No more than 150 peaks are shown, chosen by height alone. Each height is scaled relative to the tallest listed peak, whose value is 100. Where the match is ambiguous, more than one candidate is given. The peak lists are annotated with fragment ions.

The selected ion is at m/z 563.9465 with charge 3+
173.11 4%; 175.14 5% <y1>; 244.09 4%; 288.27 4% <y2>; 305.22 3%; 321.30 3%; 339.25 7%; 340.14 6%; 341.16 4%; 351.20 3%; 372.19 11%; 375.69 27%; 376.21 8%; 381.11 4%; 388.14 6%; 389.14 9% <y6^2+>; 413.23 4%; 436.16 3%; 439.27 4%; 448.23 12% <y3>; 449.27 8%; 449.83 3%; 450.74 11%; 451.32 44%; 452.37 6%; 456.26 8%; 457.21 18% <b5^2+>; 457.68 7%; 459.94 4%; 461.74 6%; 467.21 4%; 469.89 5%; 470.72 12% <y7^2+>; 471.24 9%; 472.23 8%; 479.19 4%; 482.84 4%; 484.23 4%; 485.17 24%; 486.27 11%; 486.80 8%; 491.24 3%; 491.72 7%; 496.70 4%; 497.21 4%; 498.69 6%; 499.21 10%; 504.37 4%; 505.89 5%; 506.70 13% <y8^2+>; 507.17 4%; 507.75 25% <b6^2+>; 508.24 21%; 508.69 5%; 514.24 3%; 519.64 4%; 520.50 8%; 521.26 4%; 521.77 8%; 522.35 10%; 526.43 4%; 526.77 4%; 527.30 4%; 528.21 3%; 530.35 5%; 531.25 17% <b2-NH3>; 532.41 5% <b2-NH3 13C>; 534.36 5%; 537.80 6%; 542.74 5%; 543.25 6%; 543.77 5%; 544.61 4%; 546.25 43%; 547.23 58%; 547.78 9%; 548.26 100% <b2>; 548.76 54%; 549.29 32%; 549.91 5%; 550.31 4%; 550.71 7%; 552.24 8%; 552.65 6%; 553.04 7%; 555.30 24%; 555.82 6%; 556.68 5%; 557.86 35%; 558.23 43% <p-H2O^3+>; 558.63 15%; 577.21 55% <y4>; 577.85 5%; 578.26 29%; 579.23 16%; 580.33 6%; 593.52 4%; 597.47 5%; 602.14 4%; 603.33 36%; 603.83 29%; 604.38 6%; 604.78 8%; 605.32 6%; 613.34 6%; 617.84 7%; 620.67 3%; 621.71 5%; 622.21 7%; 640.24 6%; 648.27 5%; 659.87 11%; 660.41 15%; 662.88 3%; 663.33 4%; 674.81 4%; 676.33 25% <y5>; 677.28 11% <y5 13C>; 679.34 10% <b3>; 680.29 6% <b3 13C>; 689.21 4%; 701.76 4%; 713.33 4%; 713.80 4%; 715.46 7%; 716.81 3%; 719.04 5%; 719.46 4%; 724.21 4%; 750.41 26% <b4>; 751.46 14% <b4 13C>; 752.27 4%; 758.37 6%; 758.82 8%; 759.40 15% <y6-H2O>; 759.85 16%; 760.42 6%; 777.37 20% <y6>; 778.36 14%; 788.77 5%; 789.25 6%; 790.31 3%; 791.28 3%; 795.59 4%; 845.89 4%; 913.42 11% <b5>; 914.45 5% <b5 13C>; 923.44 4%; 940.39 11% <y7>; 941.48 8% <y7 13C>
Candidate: (tmtpro)-ENMAYTVEC(cam)LR
How sure: 0.99
Modified residues: a TMTpro tag on the N-terminus and carbamidomethylation on C9
Theoretical neutral mass: 1688.8187 Da
Matched intensity: 30%
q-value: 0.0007
Organism: Homo sapiens
Neutral mass: 1688.818 Da

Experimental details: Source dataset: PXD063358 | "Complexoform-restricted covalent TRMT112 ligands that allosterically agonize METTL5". In terms of species, the sample is from Homo sapiens. Sample details: strain: Ramos; material: cells; extract: streptavidin enrichment of probe-labelled proteins (protein-directed ABPP); method: TMT multiplex, MS3, Orbitrap; multiplexed conditions: DMSO or competitors FWG-1A, FWG-1B, FWG-2A, FWG-2B (50 µM, 3 h) followed by alkyne probes FWG-3A, FWG-3B, FWG-4A, FWG-4B (10 µM, 1 h); fraction: 06. The protease here was trypsin. Ions fragmented via CID. Fragments were measured at unit resolution, so match them within 0.5 m/z.